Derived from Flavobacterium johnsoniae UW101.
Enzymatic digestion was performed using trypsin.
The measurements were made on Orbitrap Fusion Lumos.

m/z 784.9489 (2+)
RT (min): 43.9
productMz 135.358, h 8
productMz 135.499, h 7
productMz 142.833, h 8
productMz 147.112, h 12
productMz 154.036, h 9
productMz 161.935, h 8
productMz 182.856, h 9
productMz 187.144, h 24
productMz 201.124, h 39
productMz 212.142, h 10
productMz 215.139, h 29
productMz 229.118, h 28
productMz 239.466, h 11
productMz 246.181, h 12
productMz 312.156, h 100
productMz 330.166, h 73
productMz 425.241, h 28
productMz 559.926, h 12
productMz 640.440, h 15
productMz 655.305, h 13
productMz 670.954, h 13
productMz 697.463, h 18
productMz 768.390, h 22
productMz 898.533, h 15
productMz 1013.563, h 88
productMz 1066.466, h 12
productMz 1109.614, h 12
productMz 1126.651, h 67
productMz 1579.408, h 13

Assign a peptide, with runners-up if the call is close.
DITILDSNGPALIVK - 99%

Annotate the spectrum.
b_3-H2O = 312.156 | y_10 = 1013.563 | b_3 = 330.166 | y_11 = 1126.651 | a_2 = 201.124 | int. IT = 215.139 | b_4-H2O = 425.241 | b_2 = 229.118 | int. IT-CO = 187.144 | y_7 = 697.463 | y_6 = 640.440 | y_9 = 898.533 | y_1 = 147.112 | y_2 = 246.181 | y_11-NH3 = 1109.614